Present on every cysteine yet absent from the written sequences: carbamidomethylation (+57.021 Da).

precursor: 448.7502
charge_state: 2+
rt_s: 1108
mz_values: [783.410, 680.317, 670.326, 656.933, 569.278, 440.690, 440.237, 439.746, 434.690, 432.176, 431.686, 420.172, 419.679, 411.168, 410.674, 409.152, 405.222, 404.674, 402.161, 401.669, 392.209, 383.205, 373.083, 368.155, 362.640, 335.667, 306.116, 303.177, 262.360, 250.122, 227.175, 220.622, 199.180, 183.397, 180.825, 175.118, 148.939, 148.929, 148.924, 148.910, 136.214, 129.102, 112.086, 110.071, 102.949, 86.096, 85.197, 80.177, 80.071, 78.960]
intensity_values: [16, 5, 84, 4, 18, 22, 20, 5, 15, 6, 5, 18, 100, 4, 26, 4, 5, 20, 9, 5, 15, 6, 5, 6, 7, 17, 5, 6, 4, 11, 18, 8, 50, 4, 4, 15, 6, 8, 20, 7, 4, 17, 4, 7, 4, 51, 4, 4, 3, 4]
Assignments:
175.118 y1
303.177 y2
440.237 y3
569.278 y4
670.326 y5
335.667 y5++
783.410 y6
392.209 y6++
227.175 b2
383.205 y6-H2O++
199.180 a2
439.746 precursor-H2O++
368.155 internal TEH
86.096 L/I immonium
110.071 H immonium
112.086 R-NH3 immonium
Proposed sequence: LLTEHQR [0.99]
Formula: C38H65N13O12 | Mass error: -1.9 ppm | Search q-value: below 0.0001 | Stretches of unproven order: none

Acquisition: The sample was prepared from Prevotella intermedia ATCC 25611 = DSM 20706. The protease here was trypsin. Analysis was carried out on Orbitrap Fusion Lumos.